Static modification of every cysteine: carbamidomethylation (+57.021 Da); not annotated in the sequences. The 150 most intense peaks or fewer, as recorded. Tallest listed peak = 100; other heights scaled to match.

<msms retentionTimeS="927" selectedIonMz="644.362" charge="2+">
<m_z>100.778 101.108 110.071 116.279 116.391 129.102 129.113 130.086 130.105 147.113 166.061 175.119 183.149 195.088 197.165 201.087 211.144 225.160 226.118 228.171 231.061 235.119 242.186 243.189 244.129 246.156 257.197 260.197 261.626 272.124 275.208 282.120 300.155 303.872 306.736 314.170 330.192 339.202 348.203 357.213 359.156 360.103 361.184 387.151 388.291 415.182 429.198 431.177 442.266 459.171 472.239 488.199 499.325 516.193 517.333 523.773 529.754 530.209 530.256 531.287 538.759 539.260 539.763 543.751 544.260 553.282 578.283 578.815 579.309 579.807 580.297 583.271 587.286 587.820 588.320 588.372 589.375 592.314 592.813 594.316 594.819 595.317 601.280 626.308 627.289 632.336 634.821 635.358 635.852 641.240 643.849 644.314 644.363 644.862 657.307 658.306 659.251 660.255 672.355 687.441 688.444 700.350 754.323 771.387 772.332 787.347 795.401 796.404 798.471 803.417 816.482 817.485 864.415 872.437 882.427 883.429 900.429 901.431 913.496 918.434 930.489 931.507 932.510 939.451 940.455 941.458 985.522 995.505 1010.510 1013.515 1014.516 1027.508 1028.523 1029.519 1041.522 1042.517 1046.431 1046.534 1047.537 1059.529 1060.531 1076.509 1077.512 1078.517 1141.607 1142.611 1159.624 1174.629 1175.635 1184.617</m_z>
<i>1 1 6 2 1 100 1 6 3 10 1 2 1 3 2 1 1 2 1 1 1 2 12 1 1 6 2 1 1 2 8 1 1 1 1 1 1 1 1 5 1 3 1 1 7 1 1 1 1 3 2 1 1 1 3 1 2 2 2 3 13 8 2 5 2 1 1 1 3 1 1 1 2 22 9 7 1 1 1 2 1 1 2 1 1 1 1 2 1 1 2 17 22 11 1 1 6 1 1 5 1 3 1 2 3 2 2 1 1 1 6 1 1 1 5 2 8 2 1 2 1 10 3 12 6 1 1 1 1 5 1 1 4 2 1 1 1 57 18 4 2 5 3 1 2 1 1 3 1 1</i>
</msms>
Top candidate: LKDDEVAQ[Deamidated]LKK 0.99
Modified residues: deamidation on Q8 | Theoretical neutral mass: 1286.7082 Da | Intensity explained: 70% | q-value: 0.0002 | Protein match: L-lactate dehydrogenase B chain (LDHB, P07195) | Observed mass: 1286.709 Da | Order taken from the database: none
Ions assigned: 101.108 (imm K) | 129.102 (y(1)-H2O) | 130.086 (y(1)-NH3) | 130.105 (y(1)-H2O 13C) | 147.113 (y(1)) | 201.087 (internal AQ[Deamidated]) | 225.160 (b(2)-NH3) | 231.061 (internal DD) | 242.186 (b(2)) | 243.189 (b(2) 13C) | 244.129 (internal KD) | 257.197 (y(2)-H2O) | 275.208 (y(2)) | 300.155 (internal EVA) | 314.170 (internal AQ[Deamidated]L) | 339.202 (b(3)-H2O) | 357.213 (b(3)) | 359.156 (internal KDD) | 360.103 (internal DDE) | 388.291 (y(3)) | 415.182 (internal DEVA) | 429.198 (internal EVAQ[Deamidated]) | 442.266 (internal AQ[Deamidated]LK) | 459.171 (internal DDEV) | 472.239 (b(4)) | 488.199 (internal KDDE) | 499.325 (y(4)-H2O) | 517.333 (y(4)) | 523.773 (y(9)²⁺) | 578.815 (y(10)-H2O²⁺) | 579.309 (y(10)-NH3²⁺) | 579.807 (y(10)-NH3²⁺ 13C) | 583.271 (b(5)-H2O) | 587.820 (y(10)²⁺) | 588.320 (y(10)²⁺ 13C) | 588.372 (y(5)) | 589.375 (y(5) 13C) | 601.280 (b(5)) | 635.358 (prec-H2O²⁺) | 644.363 (prec²⁺) | 644.862 (prec²⁺ 13C) | 672.355 (a(6)) | 687.441 (y(6)) | 688.444 (y(6) 13C) | 700.350 (b(6)) | 771.387 (b(7)) | 798.471 (y(7)-H2O) | 816.482 (y(7)) | 817.485 (y(7) 13C) | 872.437 (a(8)) | 882.427 (b(8)-H2O) | 883.429 (b(8)-H2O 13C) | 900.429 (b(8)) | 901.431 (b(8) 13C) | 913.496 (y(8)-H2O) | 931.507 (y(8)) | 932.510 (y(8) 13C) | 985.522 (a(9)) | 995.505 (b(9)-H2O) | 1013.515 (b(9)) | 1014.516 (b(9) 13C) | 1028.523 (y(9)-H2O) | 1029.519 (y(9)-H2O 13C) | 1046.534 (y(9)) | 1047.537 (y(9) 13C) | 1141.607 (b(10)) | 1142.611 (b(10) 13C) | 1174.629 (y(10)) | 1175.635 (y(10) 13C)

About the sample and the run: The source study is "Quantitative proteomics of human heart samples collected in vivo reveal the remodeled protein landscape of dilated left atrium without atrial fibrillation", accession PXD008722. The sample comes from Homo sapiens. Experimental condition: material: right atrium biopsy; clinical group: mitral valve regurgitation; fraction: 10. Digest: trypsin. Spectra were acquired by HCD fragmentation; the instrument was Q Exactive.